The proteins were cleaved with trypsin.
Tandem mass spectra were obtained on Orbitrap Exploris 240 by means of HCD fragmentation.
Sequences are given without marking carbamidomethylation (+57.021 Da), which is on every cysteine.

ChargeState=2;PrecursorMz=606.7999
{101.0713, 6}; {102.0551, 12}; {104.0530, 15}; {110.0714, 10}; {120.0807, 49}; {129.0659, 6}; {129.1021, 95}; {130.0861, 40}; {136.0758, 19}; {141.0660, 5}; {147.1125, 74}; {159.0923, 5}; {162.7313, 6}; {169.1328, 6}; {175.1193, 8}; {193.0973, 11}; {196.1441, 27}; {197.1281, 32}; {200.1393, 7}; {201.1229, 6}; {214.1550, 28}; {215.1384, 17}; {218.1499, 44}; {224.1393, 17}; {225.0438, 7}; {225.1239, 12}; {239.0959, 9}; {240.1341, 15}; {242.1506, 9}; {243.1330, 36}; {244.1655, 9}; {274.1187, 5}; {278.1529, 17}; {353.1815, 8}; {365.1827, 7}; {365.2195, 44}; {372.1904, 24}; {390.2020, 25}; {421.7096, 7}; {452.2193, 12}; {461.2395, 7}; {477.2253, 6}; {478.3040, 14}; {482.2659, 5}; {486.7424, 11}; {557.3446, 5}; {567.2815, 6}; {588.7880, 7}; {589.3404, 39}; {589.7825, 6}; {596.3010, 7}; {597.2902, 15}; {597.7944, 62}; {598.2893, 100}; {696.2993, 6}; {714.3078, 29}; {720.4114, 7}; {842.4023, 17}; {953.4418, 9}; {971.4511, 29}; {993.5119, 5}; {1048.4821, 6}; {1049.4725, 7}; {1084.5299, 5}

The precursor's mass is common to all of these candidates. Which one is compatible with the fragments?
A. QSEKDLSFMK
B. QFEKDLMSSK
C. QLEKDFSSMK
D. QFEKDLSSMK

Answer: C
How many b and y ions does each candidate match? 3 for A, 3 for B, 10 for C and 5 for D.

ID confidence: 99%
Fragment annotation:
mz,ion
147.1125,y1 +K
278.1529,y2 +M
365.1827,y3 +S
452.2193,y4 +S
714.3078,y6 +DF
842.4023,y7 +K
421.7096,y7 2+
971.4511,y8 +E
1084.5299,y9 +L
242.1506,b2 +QL
129.1021,y1-H2O
130.0861,y1-NH3
696.2993,y6-H2O
953.4418,y8-H2O
477.2253,y8-H2O 2+
224.1393,b2-H2O
225.1239,b2-NH3
353.1815,b3-H2O
482.2659,b4-NH3
596.3010,b5-H2O
597.2902,b5-NH3
372.1904,b6-H2O 2+
1048.4821,b9-H2O
1049.4725,b9-NH3
101.0713,a1
214.1550,a2
597.7944,precursor-H2O 2+
598.2893,precursor-NH3 2+
215.1384,LE-CO internal
243.1330,LE internal
102.0551,immonium E
104.0530,immonium M
120.0807,immonium F